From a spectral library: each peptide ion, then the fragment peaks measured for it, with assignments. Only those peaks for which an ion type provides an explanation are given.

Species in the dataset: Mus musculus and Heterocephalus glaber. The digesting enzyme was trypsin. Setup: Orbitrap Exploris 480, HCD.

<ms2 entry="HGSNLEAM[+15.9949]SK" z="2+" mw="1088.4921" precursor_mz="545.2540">
<mzs>110.071 129.102 130.088 147.113 167.093 195.088 216.136 234.146 282.119 317.182 319.651 355.166 381.181 388.220 396.163 452.219 509.247 513.254 517.265 536.246 581.260 630.351 638.291 681.329 709.326 831.422 888.446 895.418 952.433</mzs>
<intensities>100 20 5 12 9 44 8 21 5 11 7 7 9 19 9 15 19 94 6 21 11 5 31 6 32 16 43 10 31</intensities>
<ion>"H immonium" "y1-H2O" "y1-NH3" "y1" "a2" "b2" "y2-H2O" "y2" "b3" "y3-CH4SO" "b6 2+" "b7 2+" "y3" "y4-CH4SO" "b4" "y4" "b5" "p-CH4SO 2+" "y5-CH4SO" "p-H2O 2+" "y5" "y6-CH4SO" "b6" "a7" "b7" "y8-CH4SO" "y9-CH4SO" "y8" "y9"</ion>
</ms2>
Probability: 99%

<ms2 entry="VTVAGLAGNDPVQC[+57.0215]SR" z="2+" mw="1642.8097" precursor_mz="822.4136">
<mzs>173.130 183.113 201.122 262.151 282.182 300.192 358.136 410.241 422.181 428.250 523.322 541.336 550.240 594.362 746.361 975.429 1015.428 1032.453 1103.490 1216.569 1273.595</mzs>
<intensities>5 10 13 6 28 7 5 11 14 7 11 6 12 5 100 14 6 79 74 17 42</intensities>
<ion>"a2" "b2-H2O" "b2" "y2" "b3-H2O" "b3" "AGND internal" "b5-H2O" "y3" "b5" "b6-H2O" "b6" "y4" "b7-H2O" "y6" "y8" "y9-NH3" "y9" "y10" "y11" "y12"</ion>
</ms2>
Probability: 99%

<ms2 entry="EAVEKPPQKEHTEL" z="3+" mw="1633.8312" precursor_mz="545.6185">
<mzs>110.071 173.093 183.077 201.087 229.119 231.096 239.114 243.135 282.147 491.250 499.257 530.774 539.781 580.308 603.828 628.319 636.342 659.343 668.349 717.373 756.398 981.506 1060.544 1078.556</mzs>
<intensities>18 32 13 15 13 12 14 19 13 15 11 24 100 13 24 15 10 19 24 15 17 25 13 61</intensities>
<ion>"H immonium" "a2" "b2-H2O" "b2" "VE internal" "TE internal" "HT internal" "y2-H2O" "b3-H2O" "y8 2+" "y4" "y9-H2O 2+" "y9 2+" "PPQKE internal" "y10 2+" "b11-H2O 2+" "b6-H2O" "y11-H2O 2+" "y11 2+" "PPQKEH internal" "y6" "y8" "y9-H2O" "y9"</ion>
</ms2>
Probability: 99%